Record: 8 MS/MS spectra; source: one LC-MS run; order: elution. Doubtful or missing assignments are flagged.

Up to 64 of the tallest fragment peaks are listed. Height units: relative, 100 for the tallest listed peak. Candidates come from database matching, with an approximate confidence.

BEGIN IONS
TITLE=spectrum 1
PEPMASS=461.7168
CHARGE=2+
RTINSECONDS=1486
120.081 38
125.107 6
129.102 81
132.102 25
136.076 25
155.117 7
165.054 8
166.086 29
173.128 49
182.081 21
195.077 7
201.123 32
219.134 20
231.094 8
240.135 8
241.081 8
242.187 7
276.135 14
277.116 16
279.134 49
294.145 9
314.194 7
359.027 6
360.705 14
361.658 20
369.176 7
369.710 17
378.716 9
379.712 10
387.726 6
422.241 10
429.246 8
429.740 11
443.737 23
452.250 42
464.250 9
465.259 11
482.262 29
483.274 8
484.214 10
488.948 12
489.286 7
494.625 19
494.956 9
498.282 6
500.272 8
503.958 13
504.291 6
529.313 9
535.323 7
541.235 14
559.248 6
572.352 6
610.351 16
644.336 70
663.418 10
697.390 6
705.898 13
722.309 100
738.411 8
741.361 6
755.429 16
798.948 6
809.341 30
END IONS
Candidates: {"LSPRDDGY": "low"}
Ion assignments:
136.076,imm(Y)
173.128,a2
182.081,y1
201.123,b2
361.658,y6²⁺
484.214,PRDD internal
541.235,PRDDG internal
722.309,y6
809.341,y7

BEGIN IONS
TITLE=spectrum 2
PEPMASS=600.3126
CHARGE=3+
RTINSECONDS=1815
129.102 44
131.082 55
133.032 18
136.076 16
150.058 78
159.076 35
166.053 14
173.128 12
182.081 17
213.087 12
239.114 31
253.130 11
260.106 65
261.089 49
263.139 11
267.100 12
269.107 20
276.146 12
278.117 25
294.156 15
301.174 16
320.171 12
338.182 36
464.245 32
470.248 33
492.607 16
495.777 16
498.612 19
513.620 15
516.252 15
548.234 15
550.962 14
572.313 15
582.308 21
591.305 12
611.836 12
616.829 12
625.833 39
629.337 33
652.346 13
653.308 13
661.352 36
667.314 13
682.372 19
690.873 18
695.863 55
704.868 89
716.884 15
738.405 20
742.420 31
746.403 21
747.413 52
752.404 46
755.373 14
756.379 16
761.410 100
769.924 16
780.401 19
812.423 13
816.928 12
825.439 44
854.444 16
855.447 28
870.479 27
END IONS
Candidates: none found

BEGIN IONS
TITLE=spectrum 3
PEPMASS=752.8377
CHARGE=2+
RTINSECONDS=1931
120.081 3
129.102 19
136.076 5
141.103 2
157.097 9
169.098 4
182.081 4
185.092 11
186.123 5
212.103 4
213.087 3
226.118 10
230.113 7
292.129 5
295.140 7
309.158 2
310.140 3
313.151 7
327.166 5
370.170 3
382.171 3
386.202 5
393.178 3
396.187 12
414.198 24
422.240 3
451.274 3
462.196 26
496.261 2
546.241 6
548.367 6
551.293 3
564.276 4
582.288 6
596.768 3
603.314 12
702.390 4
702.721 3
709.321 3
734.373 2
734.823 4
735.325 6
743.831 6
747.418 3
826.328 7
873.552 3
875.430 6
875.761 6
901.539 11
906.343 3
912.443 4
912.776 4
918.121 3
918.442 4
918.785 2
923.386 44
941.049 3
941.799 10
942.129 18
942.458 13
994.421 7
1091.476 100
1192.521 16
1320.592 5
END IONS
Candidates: {"SPQTPAPPC[+57.0215]SRC[+57.0215]F": "very high"}
Formula: C63H97N19O20S2 | Matched intensity: 64% | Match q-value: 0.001
Ion assignments:
120.081,imm(F)
141.103,PA-CO internal
157.097,a2
169.098,PA internal
185.092,b2
212.103,QT-H2O internal
226.118,PQ internal
230.113,QT internal
295.140,b3-H2O
309.158,PQT-H2O internal
313.151,b3
327.166,PQT internal
386.202,a4
396.187,b4-H2O
414.198,b4
462.196,y7²⁺
546.241,y9²⁺
564.276,b6-H2O
582.288,b6
596.768,y10²⁺
709.321,y12²⁺
743.831,parent-H2O²⁺
826.328,y6
923.386,y7
994.421,y8
1091.476,y9
1192.521,y10
1320.592,y11

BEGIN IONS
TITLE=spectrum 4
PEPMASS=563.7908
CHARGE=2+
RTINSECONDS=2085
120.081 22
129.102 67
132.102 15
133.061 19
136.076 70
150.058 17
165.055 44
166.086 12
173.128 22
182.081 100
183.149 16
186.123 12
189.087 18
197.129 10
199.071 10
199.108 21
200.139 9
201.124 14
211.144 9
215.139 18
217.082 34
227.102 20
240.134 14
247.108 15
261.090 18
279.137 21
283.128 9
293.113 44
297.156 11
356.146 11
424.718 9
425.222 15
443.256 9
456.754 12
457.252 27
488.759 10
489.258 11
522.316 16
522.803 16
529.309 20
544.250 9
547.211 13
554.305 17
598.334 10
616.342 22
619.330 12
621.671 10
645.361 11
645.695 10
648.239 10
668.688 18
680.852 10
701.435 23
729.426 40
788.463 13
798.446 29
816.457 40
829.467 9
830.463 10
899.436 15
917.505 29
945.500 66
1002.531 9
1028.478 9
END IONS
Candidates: {"SSRVVSLSEY": "very high"}
Formula: C48H79N13O18 | Matched intensity: 39% | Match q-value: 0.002
Ion assignments:
136.076,imm(Y)
182.081,y1
293.113,y2-H2O
529.309,b5
598.334,b6-H2O
616.342,b6
701.435,a7
729.426,b7
788.463,a8
798.446,b8-H2O
816.457,b8
917.505,a9
945.500,b9

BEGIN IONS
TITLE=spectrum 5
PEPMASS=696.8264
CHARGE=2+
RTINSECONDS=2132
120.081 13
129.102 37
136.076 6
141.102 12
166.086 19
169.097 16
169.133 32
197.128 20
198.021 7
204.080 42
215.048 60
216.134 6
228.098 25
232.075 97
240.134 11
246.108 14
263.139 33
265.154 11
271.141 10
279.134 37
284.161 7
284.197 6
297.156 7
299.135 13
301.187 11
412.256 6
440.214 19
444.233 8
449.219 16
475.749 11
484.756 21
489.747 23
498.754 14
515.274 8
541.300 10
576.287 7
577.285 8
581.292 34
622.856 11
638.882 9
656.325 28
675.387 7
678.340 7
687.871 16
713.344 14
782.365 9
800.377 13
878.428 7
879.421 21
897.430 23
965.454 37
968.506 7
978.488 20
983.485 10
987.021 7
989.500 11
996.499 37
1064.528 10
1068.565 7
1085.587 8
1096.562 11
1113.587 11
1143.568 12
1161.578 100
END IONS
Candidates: {"AC[+57.0215]PVSKEDGPSVF": "very high"}
Formula: C60H93N15O21S | Matched intensity: 36% | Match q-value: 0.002
Ion assignments:
120.081,imm(F)
166.086,y1
204.080,a2
232.075,b2
265.154,y2
284.161,PVS internal
412.256,PVSK internal
541.300,PVSKE internal
581.292,y11²⁺
656.325,PVSKED internal
878.428,y8
965.454,y9
1064.528,y10
1143.568,y11-H2O
1161.578,y11

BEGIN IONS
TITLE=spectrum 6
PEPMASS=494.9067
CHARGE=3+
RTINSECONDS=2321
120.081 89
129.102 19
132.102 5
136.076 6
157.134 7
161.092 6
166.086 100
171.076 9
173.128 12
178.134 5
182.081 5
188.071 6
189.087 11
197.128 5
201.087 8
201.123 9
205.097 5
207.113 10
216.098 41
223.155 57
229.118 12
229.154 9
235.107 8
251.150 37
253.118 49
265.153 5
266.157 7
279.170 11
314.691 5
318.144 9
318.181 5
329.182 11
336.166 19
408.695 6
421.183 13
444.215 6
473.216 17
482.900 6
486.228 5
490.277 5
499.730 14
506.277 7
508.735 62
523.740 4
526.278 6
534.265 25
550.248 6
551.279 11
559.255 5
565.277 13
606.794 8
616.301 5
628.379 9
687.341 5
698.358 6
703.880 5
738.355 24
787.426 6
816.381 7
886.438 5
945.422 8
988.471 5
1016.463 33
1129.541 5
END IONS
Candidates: {"DKRSEAEEAITSF": "very high"}
Formula: C62H99N17O25 | Matched intensity: 49% | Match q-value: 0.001
Ion assignments:
120.081,imm(F)
161.092,TS-CO internal
166.086,y1
171.076,TS-H2O internal
189.087,TS internal
201.087,EA internal
235.107,y2-H2O
253.118,y2
408.695,b7²⁺
473.216,b8²⁺
499.730,b9-H2O²⁺
508.735,b9²⁺
565.277,b10²⁺
606.794,b11-H2O²⁺
616.301,b5
687.341,b6
816.381,b7
945.422,b8
988.471,a9
1016.463,b9
1129.541,b10

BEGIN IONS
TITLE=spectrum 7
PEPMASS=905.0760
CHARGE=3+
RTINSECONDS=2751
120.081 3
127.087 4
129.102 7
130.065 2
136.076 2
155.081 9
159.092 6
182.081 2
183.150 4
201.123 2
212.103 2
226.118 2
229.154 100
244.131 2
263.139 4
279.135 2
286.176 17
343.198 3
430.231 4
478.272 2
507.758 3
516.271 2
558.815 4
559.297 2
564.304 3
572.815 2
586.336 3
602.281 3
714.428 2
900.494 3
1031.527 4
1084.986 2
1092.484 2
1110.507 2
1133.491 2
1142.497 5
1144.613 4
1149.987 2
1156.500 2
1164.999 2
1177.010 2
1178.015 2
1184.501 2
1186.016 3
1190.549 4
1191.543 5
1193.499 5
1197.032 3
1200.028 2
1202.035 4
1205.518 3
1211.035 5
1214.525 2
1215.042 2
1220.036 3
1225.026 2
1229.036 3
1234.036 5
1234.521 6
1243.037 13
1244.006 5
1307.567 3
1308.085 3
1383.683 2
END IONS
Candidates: no confident match

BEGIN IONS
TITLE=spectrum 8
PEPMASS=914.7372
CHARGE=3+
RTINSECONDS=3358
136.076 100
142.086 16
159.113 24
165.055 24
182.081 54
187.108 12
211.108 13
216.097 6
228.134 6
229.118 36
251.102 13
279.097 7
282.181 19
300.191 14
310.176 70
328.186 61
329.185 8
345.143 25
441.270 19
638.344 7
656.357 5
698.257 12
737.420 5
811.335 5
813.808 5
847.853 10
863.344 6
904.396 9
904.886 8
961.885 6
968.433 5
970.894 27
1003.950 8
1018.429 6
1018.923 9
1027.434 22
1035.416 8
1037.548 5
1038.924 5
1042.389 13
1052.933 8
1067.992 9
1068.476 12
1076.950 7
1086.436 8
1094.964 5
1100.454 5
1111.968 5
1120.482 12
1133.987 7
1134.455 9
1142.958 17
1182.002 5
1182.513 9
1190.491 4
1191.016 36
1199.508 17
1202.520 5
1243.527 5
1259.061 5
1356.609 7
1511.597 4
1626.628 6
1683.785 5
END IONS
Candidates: no peptide assigned

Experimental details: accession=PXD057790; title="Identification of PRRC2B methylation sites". The sample analysed here came from Homo sapiens. Protease: chymotrypsin. Spectra were acquired by HCD fragmentation; the instrument was Q Exactive.